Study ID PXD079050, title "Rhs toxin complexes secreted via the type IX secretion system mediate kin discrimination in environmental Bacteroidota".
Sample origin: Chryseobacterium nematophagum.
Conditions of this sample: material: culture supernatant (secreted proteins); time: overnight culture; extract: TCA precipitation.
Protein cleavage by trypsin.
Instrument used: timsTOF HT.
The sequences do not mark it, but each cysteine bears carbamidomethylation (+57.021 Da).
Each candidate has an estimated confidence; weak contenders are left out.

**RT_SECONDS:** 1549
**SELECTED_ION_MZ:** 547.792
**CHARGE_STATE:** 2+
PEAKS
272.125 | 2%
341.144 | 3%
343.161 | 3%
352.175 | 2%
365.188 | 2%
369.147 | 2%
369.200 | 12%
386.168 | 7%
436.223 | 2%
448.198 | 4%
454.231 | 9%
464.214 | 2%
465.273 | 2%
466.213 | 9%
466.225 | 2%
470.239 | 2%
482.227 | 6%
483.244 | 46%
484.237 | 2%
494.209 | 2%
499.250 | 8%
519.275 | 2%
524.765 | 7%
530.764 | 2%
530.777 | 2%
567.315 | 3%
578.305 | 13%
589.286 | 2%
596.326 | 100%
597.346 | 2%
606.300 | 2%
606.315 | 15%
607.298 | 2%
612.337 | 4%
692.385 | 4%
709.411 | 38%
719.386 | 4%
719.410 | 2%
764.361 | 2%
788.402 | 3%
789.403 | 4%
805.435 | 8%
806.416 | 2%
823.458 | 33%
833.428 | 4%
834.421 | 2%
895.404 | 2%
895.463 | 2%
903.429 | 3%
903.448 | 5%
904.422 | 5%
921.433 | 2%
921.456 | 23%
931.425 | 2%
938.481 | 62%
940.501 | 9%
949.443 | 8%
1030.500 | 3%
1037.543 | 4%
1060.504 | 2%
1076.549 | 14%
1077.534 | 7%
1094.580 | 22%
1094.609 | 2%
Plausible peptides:
* GVDNLLNHGR (confidence 0.99)
Mods: none
Monoisotopic mass: 1093.5629 Da
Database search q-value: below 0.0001
From protein: Porin family protein (D1631_16400, A0A3M7TJD5)
Location: 102-111
Neutral mass: 1093.569 Da
Order taken from the database: H8-R10
Fragment assignments: b3 at 272.13, DNL internal at 343.16, y3-17 at 352.18, y3 at 369.20, b4 at 386.17, y4-17 at 466.21, b5-17 at 482.23, y4 at 483.24, b5 at 499.25, y9^2 at 519.28, y5 at 596.33, b6 at 612.34, y6-17 at 692.39, y6 at 709.41, y7 at 823.46, b9-17 at 903.43, y8-17 at 921.46, y8 at 938.48, y9 at 1037.54